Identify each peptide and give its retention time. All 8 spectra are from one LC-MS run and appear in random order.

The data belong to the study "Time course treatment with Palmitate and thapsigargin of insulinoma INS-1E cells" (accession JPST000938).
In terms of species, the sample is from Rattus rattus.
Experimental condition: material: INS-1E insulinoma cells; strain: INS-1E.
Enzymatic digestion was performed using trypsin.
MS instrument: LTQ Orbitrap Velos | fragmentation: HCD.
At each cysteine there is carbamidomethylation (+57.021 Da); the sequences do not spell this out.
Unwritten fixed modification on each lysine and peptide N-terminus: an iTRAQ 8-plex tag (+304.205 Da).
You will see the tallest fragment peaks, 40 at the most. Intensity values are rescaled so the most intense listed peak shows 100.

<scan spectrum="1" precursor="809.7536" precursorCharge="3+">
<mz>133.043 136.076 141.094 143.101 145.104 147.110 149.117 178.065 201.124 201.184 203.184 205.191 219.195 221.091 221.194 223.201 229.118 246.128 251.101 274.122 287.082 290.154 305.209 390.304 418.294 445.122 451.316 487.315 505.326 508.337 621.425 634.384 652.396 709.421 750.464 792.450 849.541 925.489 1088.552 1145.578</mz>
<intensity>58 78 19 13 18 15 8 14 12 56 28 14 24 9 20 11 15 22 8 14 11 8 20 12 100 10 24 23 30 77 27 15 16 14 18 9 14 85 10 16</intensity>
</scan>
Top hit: ISFGTDYGCCIVELGK
P(correct): 99%
Peaks accounted for: 133.043 is C(cam) immonium; 136.076 is Y immonium; 201.124 is internal-VE-CO; 221.091 is internal-YG; 229.118 is internal-VE; 246.128 is internal-CI-CO; 274.122 is internal-CI; 305.209 is cleaved tag; 390.304 is a1; 418.294 is b1; 451.316 is y1; 487.315 is b2-H2O; 505.326 is b2; 508.337 is y2; 621.425 is y3; 634.384 is b3-H2O; 652.396 is b3; 709.421 is b4; 750.464 is y4; 792.450 is b5-H2O; 849.541 is y5; 925.489 is b6; 1088.552 is b7; 1145.578 is b8
Eluted at 73.8 min

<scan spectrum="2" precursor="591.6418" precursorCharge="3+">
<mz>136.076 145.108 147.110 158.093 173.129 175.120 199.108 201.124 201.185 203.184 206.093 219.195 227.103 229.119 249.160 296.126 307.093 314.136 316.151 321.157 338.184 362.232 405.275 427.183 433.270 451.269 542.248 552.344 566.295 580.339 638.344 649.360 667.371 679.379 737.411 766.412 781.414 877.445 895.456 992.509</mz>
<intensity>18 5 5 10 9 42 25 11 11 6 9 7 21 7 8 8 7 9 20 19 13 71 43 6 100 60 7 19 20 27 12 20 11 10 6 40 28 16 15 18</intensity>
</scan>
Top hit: GAFSNPESLDLYR
P(correct): 99%
Peaks accounted for: 136.076 is Y immonium; 158.093 is y1-NH3; 173.129 is internal-SL-CO; 175.120 is y1; 199.108 is internal-PE-CO; 201.124 is internal-SL; 227.103 is internal-PE; 229.119 is internal-LD; 296.126 is internal-PES-H2O; 314.136 is internal-PES; 316.151 is internal-SLD; 321.157 is y2-NH3; 338.184 is y2; 362.232 is b1; 405.275 is a2; 433.270 is b2; 451.269 is y3; 542.248 is internal-PESLD; 552.344 is a3; 566.295 is y4; 580.339 is b3; 649.360 is b4-H2O; 667.371 is b4; 679.379 is y5; 766.412 is y6; 781.414 is b5; 877.445 is y7-H2O; 895.456 is y7; 992.509 is y8
Eluted at 64.0 min

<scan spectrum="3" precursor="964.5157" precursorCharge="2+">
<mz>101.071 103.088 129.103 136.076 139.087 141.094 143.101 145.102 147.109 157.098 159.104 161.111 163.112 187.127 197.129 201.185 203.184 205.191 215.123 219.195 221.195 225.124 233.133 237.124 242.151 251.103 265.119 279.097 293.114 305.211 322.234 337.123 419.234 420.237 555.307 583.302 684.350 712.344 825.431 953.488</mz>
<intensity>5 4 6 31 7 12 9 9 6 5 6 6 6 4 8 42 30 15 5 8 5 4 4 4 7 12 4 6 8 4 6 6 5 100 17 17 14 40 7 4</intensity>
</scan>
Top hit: DYELQLM(+15.99)TYK
P(correct): 99%
Peaks accounted for: 101.071 is Q immonium; 136.076 is Y immonium; 237.124 is internal-TY-CO; 242.151 is internal-LQ; 265.119 is internal-TY; 293.114 is internal-YE; 305.211 is cleaved tag; 420.237 is b1; 555.307 is a2; 583.302 is b2; 684.350 is a3; 712.344 is b3; 825.431 is b4; 953.488 is b5
Eluted at 59.2 min

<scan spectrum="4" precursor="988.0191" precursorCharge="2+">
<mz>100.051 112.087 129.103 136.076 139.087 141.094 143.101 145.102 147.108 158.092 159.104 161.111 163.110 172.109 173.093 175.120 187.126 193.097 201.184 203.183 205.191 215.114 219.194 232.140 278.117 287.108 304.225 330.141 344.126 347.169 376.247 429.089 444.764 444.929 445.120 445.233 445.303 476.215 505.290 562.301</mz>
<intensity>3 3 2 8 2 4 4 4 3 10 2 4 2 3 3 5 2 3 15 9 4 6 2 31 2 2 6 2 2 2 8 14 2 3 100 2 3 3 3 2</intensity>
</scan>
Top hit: AEGYNLKDEDGR
P(correct): 99%
Peaks accounted for: 112.087 is R-NH3 immonium; 136.076 is Y immonium; 158.092 is y1-NH3; 175.120 is y1; 215.114 is y2-NH3; 232.140 is y2; 330.141 is y3-NH3; 347.169 is y3; 376.247 is b1; 476.215 is y4; 505.290 is b2; 562.301 is b3
Eluted at 31.7 min

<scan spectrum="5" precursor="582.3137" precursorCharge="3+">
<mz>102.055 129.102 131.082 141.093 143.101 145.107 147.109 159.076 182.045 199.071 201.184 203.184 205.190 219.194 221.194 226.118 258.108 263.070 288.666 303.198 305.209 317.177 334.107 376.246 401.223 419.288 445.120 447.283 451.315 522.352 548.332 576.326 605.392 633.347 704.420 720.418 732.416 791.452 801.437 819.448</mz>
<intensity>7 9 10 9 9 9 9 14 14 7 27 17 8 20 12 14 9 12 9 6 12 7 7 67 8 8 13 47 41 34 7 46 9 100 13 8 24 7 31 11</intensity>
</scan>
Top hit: AAEGVSAADM(+15.99)AK
P(correct): 99%
Peaks accounted for: 102.055 is E immonium; 131.082 is internal-SA-CO; 159.076 is internal-SA; 258.108 is internal-AEG; 263.070 is internal-DM(+15.99); 305.209 is cleaved tag; 334.107 is internal-ADM(+15.99); 376.246 is b1; 419.288 is a2; 447.283 is b2; 451.315 is y1; 522.352 is y2; 548.332 is a3; 576.326 is b3; 605.392 is y3-CH4SO; 633.347 is b4; 704.420 is a5; 720.418 is y4-CH4SO; 732.416 is b5; 791.452 is a6; 801.437 is b6-H2O; 819.448 is b6
Eluted at 30.2 min

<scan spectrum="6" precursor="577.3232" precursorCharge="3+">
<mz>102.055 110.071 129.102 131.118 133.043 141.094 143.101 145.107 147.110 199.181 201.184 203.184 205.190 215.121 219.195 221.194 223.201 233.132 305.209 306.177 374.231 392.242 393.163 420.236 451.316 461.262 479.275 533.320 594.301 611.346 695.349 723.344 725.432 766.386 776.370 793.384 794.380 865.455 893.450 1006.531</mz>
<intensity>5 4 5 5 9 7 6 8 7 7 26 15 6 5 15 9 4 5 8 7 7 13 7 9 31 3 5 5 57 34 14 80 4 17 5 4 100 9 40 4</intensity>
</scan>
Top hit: SSDEAVILCK
P(correct): 99%
Peaks accounted for: 102.055 is E immonium; 133.043 is C(cam) immonium; 305.209 is cleaved tag; 306.177 is y2++; 392.242 is b1; 451.316 is y1; 461.262 is b2-H2O; 479.275 is b2; 594.301 is b3; 611.346 is y2; 695.349 is a4; 723.344 is b4; 766.386 is a5; 776.370 is b5-H2O; 794.380 is b5; 865.455 is a6; 893.450 is b6; 1006.531 is b7
Eluted at 50.9 min

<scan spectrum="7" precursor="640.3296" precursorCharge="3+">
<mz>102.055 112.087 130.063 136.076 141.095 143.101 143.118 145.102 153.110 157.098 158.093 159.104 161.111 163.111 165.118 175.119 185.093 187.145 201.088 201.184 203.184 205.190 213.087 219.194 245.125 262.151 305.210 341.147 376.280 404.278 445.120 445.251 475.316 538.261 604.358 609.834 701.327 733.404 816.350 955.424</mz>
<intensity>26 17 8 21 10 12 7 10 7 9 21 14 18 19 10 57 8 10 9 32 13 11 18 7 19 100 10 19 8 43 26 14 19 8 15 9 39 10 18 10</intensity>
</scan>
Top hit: VAEETIRDYFESR
P(correct): 99%
Peaks accounted for: 102.055 is E immonium; 112.087 is R-NH3 immonium; 136.076 is Y immonium; 158.093 is y1-NH3; 175.119 is y1; 201.088 is internal-AE; 245.125 is y2-NH3; 262.151 is y2; 305.210 is cleaved tag; 376.280 is a1; 404.278 is b1; 475.316 is b2; 538.261 is y4; 604.358 is b3; 609.834 is b8++; 701.327 is y5; 733.404 is b4; 816.350 is y6; 955.424 is y7-NH3
Eluted at 70.2 min

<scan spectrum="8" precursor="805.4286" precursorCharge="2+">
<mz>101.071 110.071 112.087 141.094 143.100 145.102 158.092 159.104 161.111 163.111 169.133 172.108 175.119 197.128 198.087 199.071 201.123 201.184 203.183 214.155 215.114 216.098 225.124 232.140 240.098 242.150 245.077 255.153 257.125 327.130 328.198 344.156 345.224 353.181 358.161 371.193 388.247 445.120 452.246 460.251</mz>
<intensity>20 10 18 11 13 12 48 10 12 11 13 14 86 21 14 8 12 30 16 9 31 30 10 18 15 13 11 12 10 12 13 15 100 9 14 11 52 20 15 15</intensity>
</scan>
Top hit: M(+15.99)ISQQLEDLGR
P(correct): 99%
Peaks accounted for: 101.071 is Q immonium; 112.087 is R-NH3 immonium; 158.092 is y1-NH3; 175.119 is y1; 198.087 is internal-SQ-H2O; 201.123 is internal-IS; 214.155 is internal-QL-CO; 215.114 is y2-NH3; 216.098 is internal-SQ; 232.140 is y2; 242.150 is internal-QL; 245.077 is internal-ED; 257.125 is internal-QQ; 328.198 is y3-NH3; 344.156 is internal-SQQ; 345.224 is y3; 353.181 is internal-QLE-H2O; 358.161 is internal-LED; 371.193 is internal-QLE; 452.246 is b1; 460.251 is y4
Eluted at 60.1 min